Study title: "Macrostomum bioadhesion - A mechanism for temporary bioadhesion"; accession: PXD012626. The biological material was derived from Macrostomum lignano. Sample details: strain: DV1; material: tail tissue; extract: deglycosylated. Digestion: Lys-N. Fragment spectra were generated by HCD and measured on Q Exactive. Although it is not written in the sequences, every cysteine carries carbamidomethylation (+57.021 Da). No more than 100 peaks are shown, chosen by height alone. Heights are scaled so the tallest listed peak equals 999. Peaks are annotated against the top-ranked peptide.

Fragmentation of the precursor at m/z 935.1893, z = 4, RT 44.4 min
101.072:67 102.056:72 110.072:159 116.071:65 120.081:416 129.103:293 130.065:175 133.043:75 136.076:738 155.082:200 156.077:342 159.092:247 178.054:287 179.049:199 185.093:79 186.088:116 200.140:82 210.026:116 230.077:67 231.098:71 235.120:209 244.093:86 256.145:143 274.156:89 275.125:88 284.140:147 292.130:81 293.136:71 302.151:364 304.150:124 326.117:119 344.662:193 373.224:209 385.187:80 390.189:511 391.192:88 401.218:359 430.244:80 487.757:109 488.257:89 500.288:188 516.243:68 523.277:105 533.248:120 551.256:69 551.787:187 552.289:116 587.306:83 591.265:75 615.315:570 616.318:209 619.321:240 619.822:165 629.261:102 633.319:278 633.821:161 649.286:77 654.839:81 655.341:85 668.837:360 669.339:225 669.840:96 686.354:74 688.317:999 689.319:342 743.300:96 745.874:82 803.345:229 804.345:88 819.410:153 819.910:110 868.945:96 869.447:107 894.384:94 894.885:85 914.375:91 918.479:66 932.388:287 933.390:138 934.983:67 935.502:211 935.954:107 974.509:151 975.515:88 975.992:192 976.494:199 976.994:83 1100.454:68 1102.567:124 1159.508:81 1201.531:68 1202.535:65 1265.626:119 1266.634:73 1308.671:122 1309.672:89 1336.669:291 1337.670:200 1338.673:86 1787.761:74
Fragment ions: 156.077 y1 +H, 390.189 y3 +PH, 591.265 y5 +SN, 688.317 y6 +P, 344.662 y6++, 803.345 y7 +D, 932.388 y8 +E, 1159.508 y10 +NI, 1787.761 y15, 894.384 y15++, 1201.531 y21++, 430.244 b7++, 974.509 b8 +D, 487.757 b8++, 523.277 b9++ +A, 1102.567 b10 +G, 551.787 b10++, 1265.626 b11 +Y, 633.319 b11++, 1336.669 b12 +A, 668.837 b12++, 745.874 b14++ +PG, 819.410 b15++ +F, 868.945 b16++ +V, 918.479 b17++ +V, 975.992 b18++ +D, 275.125 y2-H2O, 914.375 y8-H2O, 629.261 y11-NH3++, 1308.671 a12, 155.082 internal-PG, 185.093 internal-PS, 230.077 internal-DN, 231.098 internal-TE, 235.120 internal-PH, 244.093 internal-DAG, 256.145 internal-PW-CO, 284.140 internal-PW, 292.130 internal-AGY, 302.151 internal-PGF, 385.187 internal-PWT, 401.218 internal-PGFV, 500.288 internal-PGFVV, 533.248 internal-PSNPH, 615.315 internal-PGFVVD, 743.300 internal-PWTEDN, 101.072 imm(Q), 102.056 imm(E), 110.072 imm(H), 120.081 imm(F), 136.076 imm(Y), 159.092 imm(W), 391.192 y3 iso1, 488.257 b8++ iso1, 552.289 b10++ iso1, 616.318 internal-PGFVVD iso1, 633.821 b11++ iso1, 669.339 b12++ iso1, 669.840 b12++ iso2, 689.319 y6 iso1, 804.345 y7 iso1, 819.910 b15++ iso1, 869.447 b16++ iso1, 894.885 y15++ iso1, 933.390 y8 iso1, 975.515 b8 iso1, 976.494 b18++ iso1, 976.994 b18++ iso2, 1266.634 b11 iso1, 1309.672 a12 iso1, 1337.670 b12 iso1, 1338.673 b12 iso2
Candidates, best first: {"KFRQEVADAGYAPGFVVDPWTEDNIEDPSNPHH": 0.99}
PTMs: none | Cleavages seen: 18 of 32 | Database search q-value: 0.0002 | Neutral mass: 3736.728 Da | Order not fixed by the main ion series: K1-A7, P13-G14, P19-D23, N24-I25, S29-N30, P31-H32